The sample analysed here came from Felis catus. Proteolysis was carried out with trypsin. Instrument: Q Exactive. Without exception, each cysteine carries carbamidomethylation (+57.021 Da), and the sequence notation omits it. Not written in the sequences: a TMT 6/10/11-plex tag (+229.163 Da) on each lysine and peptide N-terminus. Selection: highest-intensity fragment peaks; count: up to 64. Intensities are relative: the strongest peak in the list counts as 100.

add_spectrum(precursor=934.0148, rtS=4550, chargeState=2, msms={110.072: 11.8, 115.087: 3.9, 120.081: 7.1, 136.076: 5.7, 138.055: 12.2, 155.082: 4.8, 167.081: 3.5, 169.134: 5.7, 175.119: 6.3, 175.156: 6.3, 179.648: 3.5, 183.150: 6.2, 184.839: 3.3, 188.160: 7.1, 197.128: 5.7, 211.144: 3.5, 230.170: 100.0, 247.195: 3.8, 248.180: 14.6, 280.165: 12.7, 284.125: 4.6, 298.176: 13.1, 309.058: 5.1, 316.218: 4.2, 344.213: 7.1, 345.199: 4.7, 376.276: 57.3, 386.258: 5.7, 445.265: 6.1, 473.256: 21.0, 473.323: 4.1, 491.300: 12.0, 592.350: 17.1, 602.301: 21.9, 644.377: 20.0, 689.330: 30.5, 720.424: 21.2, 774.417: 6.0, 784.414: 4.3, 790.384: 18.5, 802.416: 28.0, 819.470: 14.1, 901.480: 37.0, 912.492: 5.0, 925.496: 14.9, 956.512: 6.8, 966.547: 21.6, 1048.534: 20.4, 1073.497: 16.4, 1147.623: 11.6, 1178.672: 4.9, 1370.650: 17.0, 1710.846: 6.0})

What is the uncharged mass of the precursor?
It comes to 1866.015 Da, via (m/z − 1.00728) × 2.

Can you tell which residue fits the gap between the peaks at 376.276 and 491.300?
It works out to 115.024, which fits aspartate (D) (residue mass 115.027).

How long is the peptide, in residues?
The peptide is 12 residues long.

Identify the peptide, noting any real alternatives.
NEESLVFVQTDK (prob. 99%)

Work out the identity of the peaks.
y1 = 376.276, y2 = 491.300, y3 = 592.350, y5 = 819.470, y6 = 966.547, b1 = 344.213, b2 = 473.256, b3 = 602.301, b4 = 689.330, b5 = 802.416, b6 = 901.480, b8 = 1147.623, a1 = 316.218, a2 = 445.265, a5 = 774.417, precursor-NH3 2+ = 925.496, immonium F = 120.081, whole tag = 230.170

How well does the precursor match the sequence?
We calculate m/z 934.0143, so the error is +0.5 ppm.

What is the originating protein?
Alpha-2-macroglobulin (A2M, Q7SIH1, Bos taurus), residues 124 to 135; number of other genes with the same peptide: 1.

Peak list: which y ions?
y1, y2, y3, y5 and y6.